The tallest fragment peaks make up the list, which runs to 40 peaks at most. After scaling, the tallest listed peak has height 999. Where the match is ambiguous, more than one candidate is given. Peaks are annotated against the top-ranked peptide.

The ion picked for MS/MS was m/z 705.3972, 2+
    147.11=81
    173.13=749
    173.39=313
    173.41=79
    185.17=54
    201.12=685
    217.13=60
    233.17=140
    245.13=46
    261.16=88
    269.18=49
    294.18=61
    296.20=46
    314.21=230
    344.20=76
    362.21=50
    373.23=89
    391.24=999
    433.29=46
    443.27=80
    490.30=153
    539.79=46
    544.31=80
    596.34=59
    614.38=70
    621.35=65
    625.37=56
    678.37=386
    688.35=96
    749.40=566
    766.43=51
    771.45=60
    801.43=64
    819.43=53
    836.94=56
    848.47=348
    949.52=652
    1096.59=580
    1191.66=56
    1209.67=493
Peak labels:
mz,ion
147.11,y1
173.13,a2
201.12,b2
217.13,internal-PF-CO
233.17,internal-LF-CO
245.13,internal-PF
261.16,internal-LF
294.18,y2
296.20,b3-H2O
314.21,b3
344.20,internal-VPF
362.21,internal-LFT
373.23,y3-H2O
391.24,y3
443.27,b4-H2O
490.30,y4
539.79,y10-H2O²⁺
544.31,b5-H2O
596.34,y11-H2O²⁺
621.35,y5
678.37,y6
749.40,y7
771.45,b8-H2O
848.47,y8
949.52,y9
1096.59,y10
1191.66,y11-H2O
1209.67,y11
Possible peptides:
#1 TVLFTVAGMVPFK [99%]
Modified residues: none
Molecular formula: C68H108N14O16S
Precursor mass error: +0.7 ppm
Matched intensity: 88%
Protein match: Alanine--tRNA ligase (alaS, A0A0D8FXD1)
Measured neutral mass: 1408.780 Da

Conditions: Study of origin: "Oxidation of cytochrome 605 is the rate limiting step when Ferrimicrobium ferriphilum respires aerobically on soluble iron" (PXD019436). The biological source of the sample is Ferrimicrobium acidiphilum DSM 19497. The sample: run type: fraction series; strain: DSM 19497; material: cells; fraction: basic reverse phase fraction 07. Proteins were cut into peptides with trypsin. Run on Orbitrap Fusion, fragmented with HCD.